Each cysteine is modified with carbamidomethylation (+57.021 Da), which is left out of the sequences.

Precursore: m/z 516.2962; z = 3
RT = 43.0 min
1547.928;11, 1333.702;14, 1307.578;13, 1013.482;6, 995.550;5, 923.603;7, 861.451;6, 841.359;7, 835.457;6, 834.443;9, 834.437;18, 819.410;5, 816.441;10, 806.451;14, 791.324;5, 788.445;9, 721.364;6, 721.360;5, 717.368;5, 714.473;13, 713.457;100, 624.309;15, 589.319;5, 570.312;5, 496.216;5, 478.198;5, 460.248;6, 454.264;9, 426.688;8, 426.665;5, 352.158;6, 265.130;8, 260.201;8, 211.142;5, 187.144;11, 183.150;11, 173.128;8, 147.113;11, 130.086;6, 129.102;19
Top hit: [Formyl]-VHSSGKPIPASVVLK - 0.85; or anything else - 0.15
Modifications: formylation on the N-terminus; Theoretical neutral mass: 1545.8879 Da; Precursor error: -13.6 ppm; Backbone bonds with an ion: 8 of 14; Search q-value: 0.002
Explained peaks: y1-H2O at 129.102, y1-NH3 at 130.086, y1 at 147.113, y2 at 260.201, b2 at 265.130, b3 at 352.158, int. PASVV at 454.264, b5-H2O at 478.198, b5 at 496.216, b6 at 624.309, y7 at 713.457, b7 at 721.364, a8 at 806.451, b8-H2O at 816.441, b8 at 834.443, y9 at 923.603

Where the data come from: Species listed for the study: Pan troglodytes and Pongo pygmaeus. Conditions of this sample: material: sperm cells. Digestion was done with trypsin. Instrument for these spectra: Orbitrap Fusion.